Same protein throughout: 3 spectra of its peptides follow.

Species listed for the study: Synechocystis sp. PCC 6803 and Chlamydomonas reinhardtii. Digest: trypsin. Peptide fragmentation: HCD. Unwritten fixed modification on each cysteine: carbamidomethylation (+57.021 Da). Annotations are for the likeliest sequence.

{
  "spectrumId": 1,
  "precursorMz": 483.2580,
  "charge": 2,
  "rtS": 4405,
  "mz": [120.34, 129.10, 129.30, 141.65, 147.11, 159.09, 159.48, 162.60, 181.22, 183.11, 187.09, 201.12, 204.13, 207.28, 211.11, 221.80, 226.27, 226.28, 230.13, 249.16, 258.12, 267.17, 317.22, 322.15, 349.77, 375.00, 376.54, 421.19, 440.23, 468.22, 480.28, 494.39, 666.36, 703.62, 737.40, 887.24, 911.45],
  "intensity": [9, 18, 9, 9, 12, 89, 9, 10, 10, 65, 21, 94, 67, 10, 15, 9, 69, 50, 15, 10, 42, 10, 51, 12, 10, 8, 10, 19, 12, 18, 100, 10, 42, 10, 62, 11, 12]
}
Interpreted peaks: 147.11 (y1) | 204.13 (y2) | 317.22 (y3) | 480.28 (y4) | 666.36 (y5) | 737.40 (y6) | 129.10 (y1-H2O) | 211.11 (b2-H2O) | 468.22 (b4-H2O) | 201.12 (a2) | 230.13 (internal AW-CO) | 258.12 (internal AW) | 421.19 (internal AWY) | 159.09 (imm W)
Shortlist:
1. EVAWYLGK: very high, 99%

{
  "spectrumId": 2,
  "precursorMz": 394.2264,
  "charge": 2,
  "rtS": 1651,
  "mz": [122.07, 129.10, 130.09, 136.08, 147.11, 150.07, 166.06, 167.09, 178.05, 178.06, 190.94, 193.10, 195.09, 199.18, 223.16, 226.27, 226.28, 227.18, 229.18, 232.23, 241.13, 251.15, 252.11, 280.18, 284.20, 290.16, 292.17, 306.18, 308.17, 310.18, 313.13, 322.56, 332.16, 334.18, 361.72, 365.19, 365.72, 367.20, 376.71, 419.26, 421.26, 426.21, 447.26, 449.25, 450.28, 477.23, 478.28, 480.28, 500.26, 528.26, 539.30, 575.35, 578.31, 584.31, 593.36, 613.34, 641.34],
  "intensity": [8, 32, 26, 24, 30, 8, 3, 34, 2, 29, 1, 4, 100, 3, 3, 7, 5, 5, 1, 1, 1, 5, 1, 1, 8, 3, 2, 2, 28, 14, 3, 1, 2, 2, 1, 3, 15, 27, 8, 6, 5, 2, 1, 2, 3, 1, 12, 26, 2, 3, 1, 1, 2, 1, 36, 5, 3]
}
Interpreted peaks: 147.11 (y1) | 310.18 (y2) | 367.20 (y3) | 480.28 (y4) | 593.36 (y5) | 365.72 (y6^2) | 195.09 (b2) | 308.17 (b3) | 421.26 (b4) | 478.28 (b5) | 641.34 (b6) | 129.10 (y1-H2O) | 130.09 (y1-NH3) | 292.17 (y2-H2O) | 290.16 (b3-H2O) | 167.09 (a2) | 280.18 (a3) | 450.28 (a5) | 613.34 (a6) | 199.18 (internal IL-CO) | 223.16 (internal HI-CO) | 227.18 (internal IL) | 251.15 (internal HI) | 284.20 (internal ILG) | 334.18 (internal LGY) | 447.26 (internal ILGY) | 136.08 (imm Y)
Shortlist:
1. GHILGYK: very high, 99%

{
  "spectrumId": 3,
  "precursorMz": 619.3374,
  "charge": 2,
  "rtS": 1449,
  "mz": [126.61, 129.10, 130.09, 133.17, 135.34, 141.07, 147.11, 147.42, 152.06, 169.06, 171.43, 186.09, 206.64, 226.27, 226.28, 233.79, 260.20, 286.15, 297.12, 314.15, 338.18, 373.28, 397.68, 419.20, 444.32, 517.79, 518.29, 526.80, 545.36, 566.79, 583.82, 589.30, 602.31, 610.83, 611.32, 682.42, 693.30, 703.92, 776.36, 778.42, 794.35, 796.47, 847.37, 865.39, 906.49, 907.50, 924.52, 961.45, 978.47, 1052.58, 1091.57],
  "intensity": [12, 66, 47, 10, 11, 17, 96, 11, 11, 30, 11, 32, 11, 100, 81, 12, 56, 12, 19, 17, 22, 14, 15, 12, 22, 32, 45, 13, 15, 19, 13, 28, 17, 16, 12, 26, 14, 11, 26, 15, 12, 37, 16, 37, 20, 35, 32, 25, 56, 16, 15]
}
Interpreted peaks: 147.11 (y1) | 260.20 (y2) | 373.28 (y3) | 444.32 (y4) | 545.36 (y5) | 682.42 (y6) | 796.47 (y7) | 924.52 (y8) | 1052.58 (y9) | 526.80 (y9^2) | 583.82 (y10^2) | 186.09 (b2) | 314.15 (b3) | 693.30 (b6) | 794.35 (b7) | 397.68 (b7^2) | 865.39 (b8) | 978.47 (b9) | 129.10 (y1-H2O) | 130.09 (y1-NH3) | 907.50 (y8-NH3) | 517.79 (y9-H2O^2) | 518.29 (y9-NH3^2) | 169.06 (b2-NH3) | 297.12 (b3-NH3) | 847.37 (b8-H2O) | 961.45 (b9-NH3) | 286.15 (a3) | 610.83 (precursor-NH3^2)
Shortlist:
1. ANQQNHTALLK: very high, 99%

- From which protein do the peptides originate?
  Uncharacterized protein (CHLRE_10g459250v5, A8I0Y2, Chlamydomonas reinhardtii).

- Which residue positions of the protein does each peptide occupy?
  GHILGYK (12-18), ANQQNHTALLK (22-32), EVAWYLGK (41-48).

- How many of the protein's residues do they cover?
  24% coverage, from 26 of 108 residues.